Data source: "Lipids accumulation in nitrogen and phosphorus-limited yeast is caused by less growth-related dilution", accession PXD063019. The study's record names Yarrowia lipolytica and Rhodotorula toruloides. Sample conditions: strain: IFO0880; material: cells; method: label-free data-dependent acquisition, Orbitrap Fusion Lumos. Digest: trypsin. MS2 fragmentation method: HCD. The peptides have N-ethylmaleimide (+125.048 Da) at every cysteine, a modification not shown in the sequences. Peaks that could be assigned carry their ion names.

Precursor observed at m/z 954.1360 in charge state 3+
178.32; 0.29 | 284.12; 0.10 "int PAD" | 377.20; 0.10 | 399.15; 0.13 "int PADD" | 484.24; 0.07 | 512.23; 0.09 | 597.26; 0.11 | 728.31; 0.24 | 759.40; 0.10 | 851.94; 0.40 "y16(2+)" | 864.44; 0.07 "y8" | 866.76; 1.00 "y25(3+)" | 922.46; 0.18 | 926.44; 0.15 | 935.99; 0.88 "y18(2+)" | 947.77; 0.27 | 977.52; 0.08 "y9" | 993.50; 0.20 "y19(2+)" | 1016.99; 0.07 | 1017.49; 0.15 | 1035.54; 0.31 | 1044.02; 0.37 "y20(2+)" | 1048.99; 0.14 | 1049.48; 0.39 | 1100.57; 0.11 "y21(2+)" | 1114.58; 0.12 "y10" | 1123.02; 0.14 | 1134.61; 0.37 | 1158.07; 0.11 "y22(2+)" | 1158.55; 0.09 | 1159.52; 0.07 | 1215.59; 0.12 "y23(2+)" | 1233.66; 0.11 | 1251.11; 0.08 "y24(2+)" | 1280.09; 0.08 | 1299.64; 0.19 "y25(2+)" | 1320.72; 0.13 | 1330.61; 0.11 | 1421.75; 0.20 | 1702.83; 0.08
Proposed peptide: YVPADDLTDPAPATTFAHLDATTTLSR
Confidence: 0.90
Alternatives: none found
Mods: none
Molecular formula: C126H194N32O44
Monoisotopic mass: 2859.3927 Da
Intensity explained: 50%
Cleavages seen: 12 of 26
Precursor neutral mass: 2859.386 Da
Specificity: one end was not made by the enzyme